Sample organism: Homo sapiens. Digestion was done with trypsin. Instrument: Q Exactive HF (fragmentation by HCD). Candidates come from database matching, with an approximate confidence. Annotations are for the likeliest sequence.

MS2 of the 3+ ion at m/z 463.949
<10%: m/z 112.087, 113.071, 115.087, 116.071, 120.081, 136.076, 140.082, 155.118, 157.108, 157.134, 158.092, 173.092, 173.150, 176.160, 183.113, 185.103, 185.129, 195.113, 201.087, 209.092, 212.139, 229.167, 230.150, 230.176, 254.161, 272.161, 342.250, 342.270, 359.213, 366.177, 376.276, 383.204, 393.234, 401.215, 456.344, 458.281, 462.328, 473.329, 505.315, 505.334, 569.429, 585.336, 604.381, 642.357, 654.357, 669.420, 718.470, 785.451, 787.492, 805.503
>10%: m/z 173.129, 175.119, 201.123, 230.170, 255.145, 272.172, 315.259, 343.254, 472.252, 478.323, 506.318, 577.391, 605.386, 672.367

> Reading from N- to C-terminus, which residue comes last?
Arginine, written R.

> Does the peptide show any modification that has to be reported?
Yes, list a TMT 6/10/11-plex tag on the N-terminus.

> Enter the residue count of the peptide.
Residues: 10.

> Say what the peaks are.
y1 +R (175.119), y2 +P (272.172), y3 +E (401.215), y4 +A (472.252), y5 +L (585.336), y6 +S (672.367), y7 +I (785.451), b1 +[+229.1629]-I (343.254), b2 +Y (506.318), b3 +V (605.386), b4 +I (718.470), b5 +S (805.503), y1-H2O (157.108), y1-NH3 (158.092), y2-H2O (254.161), y2-NH3 (255.145), y3-H2O (383.204), y6-H2O (654.357), b5-H2O (787.492), a1 (315.259), a2 (478.323), a3 (577.391), int(LA-CO) (157.134), int(AE-CO) (173.092), int(IS-CO) (173.129), int(IS-H2O) (183.113), int(LA) (185.129), int(AE) (201.087), int(IS) (201.123), int(SLA) (272.161), imm(R-NH3) (112.087), imm(Y) (136.076), whole tag (230.170)

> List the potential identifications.
[+229.1629]-IYVISLAEPR, 0.99

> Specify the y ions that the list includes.
y1, y2, y3, y4, y5, y6 and y7.